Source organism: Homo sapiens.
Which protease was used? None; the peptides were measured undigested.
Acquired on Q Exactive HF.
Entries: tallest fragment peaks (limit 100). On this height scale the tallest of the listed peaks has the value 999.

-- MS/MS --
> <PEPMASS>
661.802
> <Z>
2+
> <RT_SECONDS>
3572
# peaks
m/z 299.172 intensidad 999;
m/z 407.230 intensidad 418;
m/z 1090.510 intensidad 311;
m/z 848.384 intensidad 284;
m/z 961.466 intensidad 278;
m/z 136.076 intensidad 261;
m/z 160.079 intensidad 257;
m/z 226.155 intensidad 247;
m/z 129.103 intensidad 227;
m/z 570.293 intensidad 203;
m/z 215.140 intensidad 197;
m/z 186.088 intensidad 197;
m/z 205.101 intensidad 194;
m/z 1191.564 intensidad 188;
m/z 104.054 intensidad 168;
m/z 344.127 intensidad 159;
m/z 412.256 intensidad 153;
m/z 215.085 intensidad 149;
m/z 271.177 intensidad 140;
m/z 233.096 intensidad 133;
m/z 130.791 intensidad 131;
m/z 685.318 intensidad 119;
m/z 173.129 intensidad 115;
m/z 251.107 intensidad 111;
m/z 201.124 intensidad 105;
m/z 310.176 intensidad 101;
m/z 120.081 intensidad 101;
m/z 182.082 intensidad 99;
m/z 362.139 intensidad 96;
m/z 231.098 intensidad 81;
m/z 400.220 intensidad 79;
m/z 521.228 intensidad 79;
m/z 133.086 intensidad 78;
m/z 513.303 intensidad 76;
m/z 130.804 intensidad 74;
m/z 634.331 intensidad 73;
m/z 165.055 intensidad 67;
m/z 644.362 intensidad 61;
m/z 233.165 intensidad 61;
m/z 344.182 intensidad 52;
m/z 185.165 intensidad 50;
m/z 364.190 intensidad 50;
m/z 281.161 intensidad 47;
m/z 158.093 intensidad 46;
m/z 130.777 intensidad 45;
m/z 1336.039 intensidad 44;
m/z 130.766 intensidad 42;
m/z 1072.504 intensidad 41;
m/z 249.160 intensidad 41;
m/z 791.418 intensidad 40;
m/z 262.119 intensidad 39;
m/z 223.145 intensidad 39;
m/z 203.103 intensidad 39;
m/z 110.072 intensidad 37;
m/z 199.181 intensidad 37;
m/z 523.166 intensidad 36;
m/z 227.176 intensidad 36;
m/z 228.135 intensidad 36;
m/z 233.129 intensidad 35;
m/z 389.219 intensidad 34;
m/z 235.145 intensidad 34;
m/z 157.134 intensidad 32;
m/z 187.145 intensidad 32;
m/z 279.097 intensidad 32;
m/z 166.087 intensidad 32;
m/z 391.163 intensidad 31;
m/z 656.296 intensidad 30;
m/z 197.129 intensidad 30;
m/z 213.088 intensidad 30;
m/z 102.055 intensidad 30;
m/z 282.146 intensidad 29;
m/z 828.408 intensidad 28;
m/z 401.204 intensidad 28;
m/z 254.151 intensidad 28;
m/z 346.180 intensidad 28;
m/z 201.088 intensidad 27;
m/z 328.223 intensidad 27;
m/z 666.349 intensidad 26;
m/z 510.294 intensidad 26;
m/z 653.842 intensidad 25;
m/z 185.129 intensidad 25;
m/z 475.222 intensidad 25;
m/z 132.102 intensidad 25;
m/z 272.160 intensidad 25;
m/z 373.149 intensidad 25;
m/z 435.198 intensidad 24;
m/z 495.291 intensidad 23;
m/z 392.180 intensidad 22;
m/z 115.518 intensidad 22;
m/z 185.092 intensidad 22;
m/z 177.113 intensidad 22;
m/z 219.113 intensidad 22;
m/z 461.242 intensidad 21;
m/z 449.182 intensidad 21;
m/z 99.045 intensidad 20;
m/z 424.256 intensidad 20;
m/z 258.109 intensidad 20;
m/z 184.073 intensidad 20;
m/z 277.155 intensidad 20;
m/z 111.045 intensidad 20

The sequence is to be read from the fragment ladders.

The precursor m/z of 661.802 at charge 2+ translates to a neutral mass of 1321.589 Da.

y ions, from the C-terminus, starting at water plus a proton (19.018):
y1 182.082: +163.064 = Y
y2 310.176: +128.094 = K
y3 407.230: +97.054 = P
y4 570.293: +163.063 = Y
y5 685.318: +115.025 = D
y6 848.384: +163.066 = Y
y7 961.466: +113.082 = L/I
y8 1090.510: +129.044 = E
y9 1191.564: +101.054 = T
Subtracting the last y ion from MH+: 131.03 = M

b series (read from the N-terminus; start 1.007, a proton):
b2 233.096: +232.089 = a gap (could be M + T, in either order)
b3 362.139: +129.043 = E
b4 475.222: +113.083 = L/I

The matched peptide is MTELYDYPKY, calculated mass 1321.590 Da. Caveat: nothing in these steps tells L from I.

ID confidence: high
Peak annotations: E immonium = 102.055, M immonium = 104.054, Y immonium = 136.076, y1 = 182.082, a2 = 205.101, b2-H2O = 215.085, b2 = 233.096, y2 = 310.176, b3-H2O = 344.127, int TEL = 344.182, b3 = 362.139, y3-H2O = 389.219, int LYD = 392.180, y3 = 407.230, b4 = 475.222, int ELYD = 521.228, y4 = 570.293, y5 = 685.318, y6 = 848.384, y7 = 961.466, y8-H2O = 1072.504, y8 = 1090.510, y9 = 1191.564